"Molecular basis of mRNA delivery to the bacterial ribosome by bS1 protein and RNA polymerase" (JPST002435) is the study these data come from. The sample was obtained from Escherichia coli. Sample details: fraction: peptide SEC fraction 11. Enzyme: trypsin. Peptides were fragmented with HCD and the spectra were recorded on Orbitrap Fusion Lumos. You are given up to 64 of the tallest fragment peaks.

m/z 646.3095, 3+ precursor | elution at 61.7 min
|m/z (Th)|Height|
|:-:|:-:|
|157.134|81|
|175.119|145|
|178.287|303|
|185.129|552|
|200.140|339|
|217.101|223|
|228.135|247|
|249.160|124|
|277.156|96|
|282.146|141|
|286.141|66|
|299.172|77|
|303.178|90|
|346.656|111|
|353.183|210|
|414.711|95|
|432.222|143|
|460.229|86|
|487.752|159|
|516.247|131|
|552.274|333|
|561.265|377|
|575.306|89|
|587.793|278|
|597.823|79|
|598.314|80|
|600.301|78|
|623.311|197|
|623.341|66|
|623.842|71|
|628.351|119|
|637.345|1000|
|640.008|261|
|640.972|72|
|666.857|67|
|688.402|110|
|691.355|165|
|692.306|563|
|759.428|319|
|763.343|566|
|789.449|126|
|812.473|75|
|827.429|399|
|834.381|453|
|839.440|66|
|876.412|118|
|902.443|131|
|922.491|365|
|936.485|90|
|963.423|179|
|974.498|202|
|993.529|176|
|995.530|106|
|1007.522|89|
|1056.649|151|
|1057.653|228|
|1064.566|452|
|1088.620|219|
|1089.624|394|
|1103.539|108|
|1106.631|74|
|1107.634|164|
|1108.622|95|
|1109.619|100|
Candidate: NIKVDEAGFEAAMEEQR, 99%
Modified residues: none; Theoretical neutral mass: 1935.8996 Da; Precursor error: +3.6 ppm; Share of listed intensity explained: 39%; Cleavages seen: 10 of 16; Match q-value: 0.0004; Species: Escherichia coli; Neutral mass: 1935.907 Da; Residues whose order the peaks leave open: N1-I2, K3-G8
Identified fragments:
| m/z | ion |
|---|---|
| 175.119 | y1 |
| 200.140 | a2 |
| 228.135 | b2 |
| 277.156 | b5-NH3(2+) |
| 303.178 | y2 |
| 346.656 | y5(2+) |
| 432.222 | y3 |
| 487.752 | b9(2+) |
| 552.274 | b10(2+) |
| 561.265 | y4 |
| 587.793 | b11(2+) |
| 623.311 | b12(2+) |
| 692.306 | y5 |
| 763.343 | y6 |
| 827.429 | b8 |
| 834.381 | y7 |
| 963.423 | y8 |
| 974.498 | b9 |
| 1103.539 | b10 |